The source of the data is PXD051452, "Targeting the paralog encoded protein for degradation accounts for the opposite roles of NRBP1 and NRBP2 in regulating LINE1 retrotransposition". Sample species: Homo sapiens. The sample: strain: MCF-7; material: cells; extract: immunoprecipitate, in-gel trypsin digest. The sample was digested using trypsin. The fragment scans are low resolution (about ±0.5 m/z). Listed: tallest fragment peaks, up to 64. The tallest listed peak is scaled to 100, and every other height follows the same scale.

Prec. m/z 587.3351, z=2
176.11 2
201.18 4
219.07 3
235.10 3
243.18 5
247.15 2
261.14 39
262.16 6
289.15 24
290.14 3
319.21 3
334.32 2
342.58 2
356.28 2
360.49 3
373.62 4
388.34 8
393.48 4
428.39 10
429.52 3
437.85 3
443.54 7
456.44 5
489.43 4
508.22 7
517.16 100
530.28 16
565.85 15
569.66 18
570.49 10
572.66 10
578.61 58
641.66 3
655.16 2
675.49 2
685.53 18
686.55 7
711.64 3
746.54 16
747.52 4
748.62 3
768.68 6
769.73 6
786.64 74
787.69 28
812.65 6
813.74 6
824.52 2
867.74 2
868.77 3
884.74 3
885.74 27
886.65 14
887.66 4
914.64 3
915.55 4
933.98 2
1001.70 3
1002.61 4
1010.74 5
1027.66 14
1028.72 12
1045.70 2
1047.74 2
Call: [Delta:H(2)C(2)]-DFVTTRPALK - moderate
Interpreted peaks: a(2) 261.14, b(2) 289.15, b(3) 388.34, y(4) 428.39, y(4) 13C 429.52, y(8)^2 443.54, b(4) 489.43, y(9)^2 517.16, prec-H2O^2 578.61, y(6) 685.53, y(6) 13C 686.55, b(6) 746.54, b(6) 13C 747.52, y(7)-H2O 768.68, y(7) 786.64, y(7) 13C 787.69, y(8)-H2O 867.74, y(8) 885.74, y(8) 13C 886.65, b(8) 914.64, b(9)-NH3 1010.74, b(9) 1027.66